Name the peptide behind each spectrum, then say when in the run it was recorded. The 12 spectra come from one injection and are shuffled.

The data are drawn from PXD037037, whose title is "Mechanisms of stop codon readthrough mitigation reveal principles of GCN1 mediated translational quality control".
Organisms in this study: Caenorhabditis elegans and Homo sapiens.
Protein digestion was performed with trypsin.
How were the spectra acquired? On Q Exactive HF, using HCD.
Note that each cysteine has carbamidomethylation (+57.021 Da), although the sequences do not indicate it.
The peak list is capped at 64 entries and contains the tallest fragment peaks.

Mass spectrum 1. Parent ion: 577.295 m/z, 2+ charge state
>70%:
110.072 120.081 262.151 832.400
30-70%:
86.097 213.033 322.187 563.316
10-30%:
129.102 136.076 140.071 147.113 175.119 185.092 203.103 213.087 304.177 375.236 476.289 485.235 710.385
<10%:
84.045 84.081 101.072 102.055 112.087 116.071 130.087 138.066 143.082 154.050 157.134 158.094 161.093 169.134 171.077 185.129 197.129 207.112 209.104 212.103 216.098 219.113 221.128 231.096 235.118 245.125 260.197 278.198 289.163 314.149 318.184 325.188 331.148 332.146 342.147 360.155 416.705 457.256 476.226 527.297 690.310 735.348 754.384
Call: LAHPNLMDSR
Estimated confidence: confident
Next best: none found
Ion assignments: imm. L/I (86.10); imm. H (110.07); imm. R-NH3 (112.09); a2+ (157.13); y1-NH3+ (158.09); y1+ (175.12); b2+ (185.13); int. AH (209.10); int. PN (212.10); int. HP (235.12); y2-NH3+ (245.13); y2+ (262.15); b3-H2O+ (304.18); b3+ (322.19); int. PNL (325.19); y3-NH3+ (360.16); y7++ (416.71); y8-H2O++ (476.23); y8++ (485.24); y6+ (735.35); y7+ (832.40)
RT: 47.7 min

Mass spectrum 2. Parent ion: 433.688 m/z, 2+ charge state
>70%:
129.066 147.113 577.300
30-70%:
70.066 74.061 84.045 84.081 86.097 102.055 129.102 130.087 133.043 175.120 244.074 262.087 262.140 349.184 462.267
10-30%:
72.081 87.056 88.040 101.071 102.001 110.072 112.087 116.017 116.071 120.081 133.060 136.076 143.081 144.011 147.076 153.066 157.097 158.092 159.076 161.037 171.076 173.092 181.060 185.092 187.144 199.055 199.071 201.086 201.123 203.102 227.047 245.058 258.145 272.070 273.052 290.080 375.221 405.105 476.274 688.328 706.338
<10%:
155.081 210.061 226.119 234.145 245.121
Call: CEDLSSR
Estimated confidence: confident
Next best: none found
Ion assignments: imm. E-H2O (84.05); imm. L/I (86.10); imm. D (88.04); imm. E (102.06); imm. R-NH3 (112.09); a1+ (133.04); y1-NH3+ (158.09); y1+ (175.12); y2-NH3+ (245.12); a2+ (262.09); b2-H2O+ (272.07); b2+ (290.08); y3+ (349.18); b3+ (405.11); y4+ (462.27); y5+ (577.30); y6-H2O+ (688.33); y6+ (706.34)
RT: 13.6 min

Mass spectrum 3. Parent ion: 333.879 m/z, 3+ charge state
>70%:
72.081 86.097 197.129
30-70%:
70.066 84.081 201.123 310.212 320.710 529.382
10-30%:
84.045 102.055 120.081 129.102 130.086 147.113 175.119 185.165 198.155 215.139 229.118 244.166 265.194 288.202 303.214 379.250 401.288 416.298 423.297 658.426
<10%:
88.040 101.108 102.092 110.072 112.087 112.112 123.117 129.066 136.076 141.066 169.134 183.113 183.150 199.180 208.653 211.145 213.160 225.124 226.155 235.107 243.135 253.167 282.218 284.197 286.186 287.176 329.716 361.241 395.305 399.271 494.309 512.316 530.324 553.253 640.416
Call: ELVELLRK
Estimated confidence: confident
Next best: none found
Ion assignments: imm. V (72.08); imm. E-H2O (84.05); imm. K-NH3 (84.08); imm. L/I (86.10); imm. K (101.11); a1+ (102.06); imm. R-NH3 (112.09); y1-H2O+ (129.10); y1-NH3+ (130.09); y1+ (147.11); int. LV-CO (185.17); int. VE-CO (201.12); y3++ (208.65); int. LV (213.16); a2+ (215.14); b2-H2O+ (225.12); int. VE (229.12); b2+ (243.14); y4++ (265.19); y2-NH3+ (286.19); y2+ (303.21); y5-H2O++ (320.71); y5++ (329.72); y6++ (379.25); y3-NH3+ (399.27); y3+ (416.30); int. ELLR (512.32); y4+ (529.38); y5-H2O+ (640.42); y5+ (658.43)
RT: 76.9 min

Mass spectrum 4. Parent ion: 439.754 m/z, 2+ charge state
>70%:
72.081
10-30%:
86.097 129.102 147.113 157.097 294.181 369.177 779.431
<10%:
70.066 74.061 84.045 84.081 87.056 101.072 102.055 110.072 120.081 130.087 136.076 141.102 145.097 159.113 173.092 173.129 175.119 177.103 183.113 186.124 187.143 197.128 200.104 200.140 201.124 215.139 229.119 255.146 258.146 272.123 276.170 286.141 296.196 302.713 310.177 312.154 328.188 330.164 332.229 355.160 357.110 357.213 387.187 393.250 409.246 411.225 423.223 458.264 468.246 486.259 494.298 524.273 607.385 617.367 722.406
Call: VGDITVFK
Estimated confidence: confident
Next best: none found
Ion assignments: imm. V (72.08); imm. T (74.06); imm. K-NH3 (84.08); imm. L/I (86.10); imm. F (120.08); a2+ (129.10); y1-NH3+ (130.09); y1+ (147.11); b2+ (157.10); int. TV-CO (173.13); int. TV-H2O (183.11); int. IT-CO (187.14); int. IT-H2O (197.13); int. TV (201.12); int. IT (215.14); int. DI (229.12); b3+ (272.12); y2-H2O+ (276.17); int. GDI (286.14); y2+ (294.18); int. DIT-H2O (312.15); int. DIT (330.16); int. GDIT (387.19); y3+ (393.25); a5+ (458.26); b5-H2O+ (468.25); b5+ (486.26); y4+ (494.30); y5+ (607.39); y6+ (722.41); y7+ (779.43)
RT: 80.2 min

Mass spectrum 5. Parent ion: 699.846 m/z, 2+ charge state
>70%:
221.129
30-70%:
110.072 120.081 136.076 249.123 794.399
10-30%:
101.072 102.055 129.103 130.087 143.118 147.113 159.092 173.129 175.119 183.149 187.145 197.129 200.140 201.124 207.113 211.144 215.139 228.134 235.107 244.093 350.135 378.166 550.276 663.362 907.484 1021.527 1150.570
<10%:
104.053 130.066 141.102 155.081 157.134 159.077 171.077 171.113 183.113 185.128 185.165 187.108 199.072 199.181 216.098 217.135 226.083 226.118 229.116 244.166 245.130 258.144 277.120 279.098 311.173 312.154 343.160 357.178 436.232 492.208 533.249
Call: TFENIMLNFNR
Estimated confidence: confident
Next best: none found
Ion assignments: imm. E (102.06); imm. M (104.05); imm. F (120.08); y1+ (175.12); int. NI-CO (200.14); int. EN-CO (216.10); a2+ (221.13); int. EN-H2O (226.08); int. NI (228.13); int. EN (244.09); b2+ (249.12); int. FE (277.12); int. ENI (357.18); b3+ (378.17); y3+ (436.23); b4+ (492.21); y4-NH3+ (533.25); y4+ (550.28); y5+ (663.36); y6+ (794.40); y7+ (907.48); y8+ (1021.53); y9+ (1150.57)
RT: 137.8 min

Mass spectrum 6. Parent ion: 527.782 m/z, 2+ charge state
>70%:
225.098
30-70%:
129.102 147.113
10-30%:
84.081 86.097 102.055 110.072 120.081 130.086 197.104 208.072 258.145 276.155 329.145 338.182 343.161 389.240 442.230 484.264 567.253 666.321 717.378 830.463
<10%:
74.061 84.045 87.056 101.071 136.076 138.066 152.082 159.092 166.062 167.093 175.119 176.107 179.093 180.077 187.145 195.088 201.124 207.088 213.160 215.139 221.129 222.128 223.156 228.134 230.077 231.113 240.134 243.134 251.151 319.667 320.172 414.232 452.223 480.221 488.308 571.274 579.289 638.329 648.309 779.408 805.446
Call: SHINDVLEK
Estimated confidence: confident
Next best: none found
Ion assignments: imm. E-H2O (84.05); imm. K-NH3 (84.08); imm. L/I (86.10); imm. N (87.06); imm. E (102.06); imm. H (110.07); y1-H2O+ (129.10); y1-NH3+ (130.09); y1+ (147.11); a2+ (197.10); b2-H2O+ (207.09); int. VL (213.16); int. LE-CO (215.14); int. HI-CO (223.16); b2+ (225.10); int. IN (228.13); int. ND (230.08); int. LE (243.13); int. HI (251.15); y2-H2O+ (258.15); y2+ (276.16); b3-H2O+ (320.17); int. NDV (329.15); b3+ (338.18); int. IND (343.16); y3+ (389.24); int. INDV (442.23); b4+ (452.22); int. HIND (480.22); y8++ (484.26); y4+ (488.31); b5+ (567.25); a6+ (638.33); b6-H2O+ (648.31); b6+ (666.32); y6+ (717.38); b7+ (779.41); y7+ (830.46)
RT: 37.8 min

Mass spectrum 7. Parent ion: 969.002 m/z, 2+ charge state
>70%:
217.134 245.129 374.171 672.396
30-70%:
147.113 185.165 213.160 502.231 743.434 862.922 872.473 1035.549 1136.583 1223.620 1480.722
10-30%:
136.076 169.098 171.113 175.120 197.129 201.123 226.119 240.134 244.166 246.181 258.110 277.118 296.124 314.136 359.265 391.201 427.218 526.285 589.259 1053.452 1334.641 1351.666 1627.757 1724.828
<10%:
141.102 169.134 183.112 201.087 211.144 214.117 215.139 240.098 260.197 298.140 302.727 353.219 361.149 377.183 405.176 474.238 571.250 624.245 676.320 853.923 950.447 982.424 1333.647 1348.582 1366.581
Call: IVPFEQSTYEAPSEIVK
Estimated confidence: confident
Next best: none found
Ion assignments: imm. Y (136.08); int. AP-CO (141.10); y1+ (147.11); int. AP (169.10); int. VP-CO (169.13); a2+ (185.17); int. VP (197.13); int. EA (201.09); b2+ (213.16); int. PF-CO (217.13); int. EQ-H2O (240.10); int. PF (245.13); y2+ (246.18); int. EQ (258.11); int. FE (277.12); int. PSE-H2O (296.12); int. EAP (298.14); int. PSE (314.14); y3+ (359.27); int. PFE (374.17); int. FEQ (405.18); int. PSEI (427.22); int. PFEQ (502.23); int. PSEIV (526.29); int. PFEQS (589.26); y6+ (672.40); y7+ (743.43); y15-H2O++ (853.92); y15++ (862.92); y8+ (872.47); y9+ (1035.55); y10+ (1136.58); y11+ (1223.62); y12-H2O+ (1333.65); y12-NH3+ (1334.64); y12+ (1351.67); y13+ (1480.72); y14+ (1627.76); y15+ (1724.83)
RT: 125.8 min

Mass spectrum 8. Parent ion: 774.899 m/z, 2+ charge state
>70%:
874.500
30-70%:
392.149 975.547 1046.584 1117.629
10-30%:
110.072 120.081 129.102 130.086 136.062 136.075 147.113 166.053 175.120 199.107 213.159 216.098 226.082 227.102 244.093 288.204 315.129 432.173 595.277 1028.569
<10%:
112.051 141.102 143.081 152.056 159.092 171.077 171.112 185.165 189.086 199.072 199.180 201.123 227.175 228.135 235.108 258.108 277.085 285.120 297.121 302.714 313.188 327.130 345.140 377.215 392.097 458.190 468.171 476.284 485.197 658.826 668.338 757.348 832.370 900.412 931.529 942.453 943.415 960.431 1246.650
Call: STNEAATPTTVVTTR
Estimated confidence: confident
Next best: none found
Ion assignments: b2-H2O+ (171.08); y1+ (175.12); b2+ (189.09); b3-H2O+ (285.12); int. NEA-H2O (297.12); int. NEA (315.13); int. TNE-H2O (327.13); int. TNE (345.14); y3+ (377.22); b4+ (432.17); y4+ (476.28); b5-H2O+ (485.20); y8+ (874.50); y9+ (975.55); y10-H2O+ (1028.57); y10+ (1046.58); y11+ (1117.63)
RT: 55.8 min

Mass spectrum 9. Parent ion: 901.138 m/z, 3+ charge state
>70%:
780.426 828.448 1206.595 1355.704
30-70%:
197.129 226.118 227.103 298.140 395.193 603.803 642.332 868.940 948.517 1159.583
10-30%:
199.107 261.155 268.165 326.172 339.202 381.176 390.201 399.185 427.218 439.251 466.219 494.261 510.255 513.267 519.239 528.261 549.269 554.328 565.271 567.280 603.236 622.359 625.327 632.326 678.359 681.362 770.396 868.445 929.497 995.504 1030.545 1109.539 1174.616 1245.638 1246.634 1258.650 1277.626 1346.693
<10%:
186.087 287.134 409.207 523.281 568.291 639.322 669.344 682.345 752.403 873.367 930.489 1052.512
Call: SAKPEPAVPAPEATPVETTPVIEENK
Estimated confidence: confident
Next best: none found
Ion assignments: int. VP (197.13); int. TP (199.11); int. PE (227.10); y2+ (261.16); int. PAV (268.17); int. EPA (298.14); int. PVE (326.17); int. AVPA (339.20); y3+ (390.20); int. PEPA (395.19); int. PEAT (399.19); int. TPVE (427.22); b9++ (439.25); int. PEPAV (494.26); b5+ (513.27); y4+ (519.24); b11++ (523.28); int. PAPEAT (567.28); y5+ (632.33); y12-H2O++ (669.34); y12++ (678.36); b7+ (681.36); int. PVIEEN (682.35); b8+ (780.43); y7+ (828.45); y16-H2O++ (868.45); y16-NH3++ (868.94); y8+ (929.50); b10+ (948.52); y9+ (1030.55); y10+ (1159.58); b12+ (1174.62); b13+ (1245.64); b13+ isotope (1246.63); y11+ (1258.65); b14+ (1346.69); y12+ (1355.70)
Apparently also in the isolation window: NATPQIPDDFQAGAAPGGPQQPGQGQR, charge 3, m/z 901.77; its peaks: b2+ (186.09); b3+ (287.13); b6+ (625.33); y6+ (642.33); y7+ (770.40); y9+ (995.50); y11+ (1109.54); y12+ (1206.60)
RT: 100.3 min

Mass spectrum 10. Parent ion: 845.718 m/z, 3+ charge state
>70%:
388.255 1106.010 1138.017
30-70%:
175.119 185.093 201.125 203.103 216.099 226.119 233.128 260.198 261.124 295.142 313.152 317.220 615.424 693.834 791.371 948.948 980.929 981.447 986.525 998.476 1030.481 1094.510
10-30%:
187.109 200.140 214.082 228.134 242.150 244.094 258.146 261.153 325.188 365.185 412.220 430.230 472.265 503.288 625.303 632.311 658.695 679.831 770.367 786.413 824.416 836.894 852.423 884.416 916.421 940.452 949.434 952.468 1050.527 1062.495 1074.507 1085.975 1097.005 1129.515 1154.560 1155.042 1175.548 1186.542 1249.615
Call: YPSQVEERPYTM[Oxidation]ENYEDAGLK
Estimated confidence: confident
Next best: none found
Ion assignments: a2+ (233.13); int. AGL (242.15); int. DAG (244.09); y2+ (260.20); b2+ (261.12); int. PSQ-H2O (295.14); int. PSQ (313.15); y3+ (317.22); y4+ (388.26); int. PSQV (412.22); y5+ (503.29); b10++ (625.30); y20+++ (791.37); y15-CH4SO++ (884.42); y15++ (916.42); y16++ (980.93); y17-CH4SO++ (998.48); y17++ (1030.48); y18-NH3++ (1085.98); y18++ (1094.51); y19-NH3++ (1129.52); y19++ (1138.02); y20++ (1186.54)
RT: 80.3 min

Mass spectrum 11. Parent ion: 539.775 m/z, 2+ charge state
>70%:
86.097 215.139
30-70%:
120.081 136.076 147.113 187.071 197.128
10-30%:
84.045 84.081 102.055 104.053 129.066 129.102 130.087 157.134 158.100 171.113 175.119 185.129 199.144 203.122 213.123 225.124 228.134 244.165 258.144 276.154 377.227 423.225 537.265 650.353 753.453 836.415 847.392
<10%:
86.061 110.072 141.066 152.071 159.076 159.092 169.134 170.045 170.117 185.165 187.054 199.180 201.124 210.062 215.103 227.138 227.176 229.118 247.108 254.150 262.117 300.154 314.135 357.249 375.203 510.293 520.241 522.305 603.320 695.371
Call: EIGELNFEK
Estimated confidence: confident
Next best: none found
Ion assignments: imm. E-H2O (84.05); imm. K-NH3 (84.08); imm. L/I (86.10); a1+ (102.06); imm. F (120.08); y1-H2O+ (129.10); y1-NH3+ (130.09); y1+ (147.11); int. GE-CO (159.08); int. IG (171.11); int. GE (187.07); a2+ (215.14); b2-H2O+ (225.12); int. LN (228.13); y2-H2O+ (258.14); int. NF (262.12); y2+ (276.15); b3+ (300.15); int. LNF (375.20); y3+ (423.23); y4-NH3+ (520.24); y4+ (537.27); y5+ (650.35); y7+ (836.42)
RT: 84.1 min

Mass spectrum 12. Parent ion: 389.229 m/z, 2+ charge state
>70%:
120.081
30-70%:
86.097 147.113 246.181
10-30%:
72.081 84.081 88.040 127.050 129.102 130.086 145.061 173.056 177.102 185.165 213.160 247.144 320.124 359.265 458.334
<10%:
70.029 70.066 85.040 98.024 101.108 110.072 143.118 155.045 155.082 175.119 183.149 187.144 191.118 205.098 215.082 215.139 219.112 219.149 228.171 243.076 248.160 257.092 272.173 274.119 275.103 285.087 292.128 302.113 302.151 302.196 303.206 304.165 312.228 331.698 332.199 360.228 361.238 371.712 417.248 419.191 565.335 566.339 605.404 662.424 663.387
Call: DGFVLVK
Estimated confidence: confident
Next best: none found
Ion assignments: imm. V (72.08); imm. K-NH3 (84.08); imm. L/I (86.10); a1+ (88.04); imm. K (101.11); imm. F (120.08); y1-H2O+ (129.10); y1-NH3+ (130.09); a2+ (145.06); y1+ (147.11); b2-H2O+ (155.05); b2+ (173.06); int. GF-CO (177.10); int. VL-CO (185.17); int. GF (205.10); int. VL (213.16); int. FV-CO (219.15); y2-H2O+ (228.17); y2+ (246.18); int. FV (247.14); a3+ (292.13); b3-H2O+ (302.11); y5++ (303.21); int. GFV (304.17); int. VLV (312.23); b3+ (320.12); y3+ (359.27); int. FVL (360.23); int. GFVL (417.25); b4+ (419.19); y4+ (458.33); y5+ (605.40); y6+ (662.42)
RT: 86.4 min